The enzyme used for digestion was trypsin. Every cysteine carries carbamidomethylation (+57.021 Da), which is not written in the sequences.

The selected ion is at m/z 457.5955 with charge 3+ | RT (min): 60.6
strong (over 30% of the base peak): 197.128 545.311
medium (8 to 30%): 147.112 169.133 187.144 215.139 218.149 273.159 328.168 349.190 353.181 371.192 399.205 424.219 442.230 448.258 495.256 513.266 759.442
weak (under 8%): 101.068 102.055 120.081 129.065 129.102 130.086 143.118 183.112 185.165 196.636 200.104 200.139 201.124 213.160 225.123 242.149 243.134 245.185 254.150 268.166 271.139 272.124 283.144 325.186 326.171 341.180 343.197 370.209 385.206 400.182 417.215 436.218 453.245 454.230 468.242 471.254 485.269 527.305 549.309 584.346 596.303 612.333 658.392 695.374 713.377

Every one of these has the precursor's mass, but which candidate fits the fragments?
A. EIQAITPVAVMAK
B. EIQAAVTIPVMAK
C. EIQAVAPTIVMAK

Option B. Matching b and y ions: 7 for A, 14 for B and 9 for C.

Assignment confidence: 0.99
Peak assignments:
- 545.311: y5
- 197.128: internal-PV
- 349.190: y3
- 353.181: b3-H2O
- 273.159: y5^2
- 424.219: b4-H2O
- 169.133: internal-PV-CO
- 328.168: internal-PVM
- 495.256: b5-H2O
- 215.139: a2
- 513.266: b5
- 399.205: internal-PVMA
- 759.442: y7
- 448.258: y4
- 218.149: y2
- 147.112: y1
- 371.192: b3
- 442.230: b4
- 225.123: b2-H2O
- 129.102: y1-H2O
- 695.374: b7-H2O
- 612.333: b6
- 658.392: y6
- 242.149: internal-IQ
- 271.139: internal-QAA
- 200.104: internal-QA
- 130.086: y1-NH3
- 713.377: b7
- 343.197: a3
- 243.134: b2
- 485.269: a5
- 200.139: y2-H2O
- 201.124: y2-NH3
- 370.209: internal-QAAV
- 102.055: a1